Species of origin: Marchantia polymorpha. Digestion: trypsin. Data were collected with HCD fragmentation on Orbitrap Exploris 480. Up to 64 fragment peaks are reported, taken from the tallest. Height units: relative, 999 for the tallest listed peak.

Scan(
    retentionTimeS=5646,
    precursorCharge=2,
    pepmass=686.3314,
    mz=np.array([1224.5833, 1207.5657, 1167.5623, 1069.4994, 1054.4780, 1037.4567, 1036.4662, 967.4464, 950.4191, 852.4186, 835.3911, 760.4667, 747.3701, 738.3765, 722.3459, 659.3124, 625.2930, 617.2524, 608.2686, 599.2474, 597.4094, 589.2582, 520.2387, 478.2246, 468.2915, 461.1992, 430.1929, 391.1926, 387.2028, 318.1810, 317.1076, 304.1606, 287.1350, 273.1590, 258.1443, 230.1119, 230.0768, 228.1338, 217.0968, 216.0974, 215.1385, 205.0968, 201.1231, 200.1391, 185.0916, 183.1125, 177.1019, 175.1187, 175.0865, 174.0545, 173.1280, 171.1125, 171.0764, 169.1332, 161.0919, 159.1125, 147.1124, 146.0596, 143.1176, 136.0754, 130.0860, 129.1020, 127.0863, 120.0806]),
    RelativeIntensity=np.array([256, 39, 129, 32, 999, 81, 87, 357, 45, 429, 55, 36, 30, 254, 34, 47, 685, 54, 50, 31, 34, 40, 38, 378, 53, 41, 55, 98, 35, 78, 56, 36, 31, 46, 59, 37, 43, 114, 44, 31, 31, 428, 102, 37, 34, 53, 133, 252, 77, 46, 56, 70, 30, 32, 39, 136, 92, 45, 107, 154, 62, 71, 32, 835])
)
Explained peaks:
immonium F 120.0806
internal-GL-CO 143.1176
internal-GL 171.1125
internal-LS-CO 173.1280
y1+ 175.1187
a2+ 177.1019
internal-LS-H2O 183.1125
internal-NL-CO 200.1391
internal-LS 201.1231
b2+ 205.0968
internal-NL 228.1338
internal-DN 230.0768
internal-GLS 258.1443
y2-NH3+ 287.1350
y2+ 304.1606
internal-SDN 317.1076
b3+ 318.1810
b4-H2O+ 387.2028
y3+ 391.1926
internal-LSDN 430.1929
y4-NH3+ 461.1992
y4+ 478.2246
b5+ 520.2387
y5-NH3+ 608.2686
b6-NH3+ 617.2524
y5+ 625.2930
y6+ 738.3765
b7+ 747.3701
y7-NH3+ 835.3911
y7+ 852.4186
y8-NH3+ 950.4191
y8+ 967.4464
y9-H2O+ 1036.4662
y9-NH3+ 1037.4567
y9+ 1054.4780
y10+ 1167.5623
y11-NH3+ 1207.5657
y11+ 1224.5833
Plausible peptides:
  FGLSDNLFSSER - 0.99
PTMs: none
Elemental formula: C60H90N16O21
Mass error: +1.2 ppm
Intensity explained: 83%
Bonds covered: 11 of 11
Neutral mass: 1370.648 Da
Stretches of unproven order: none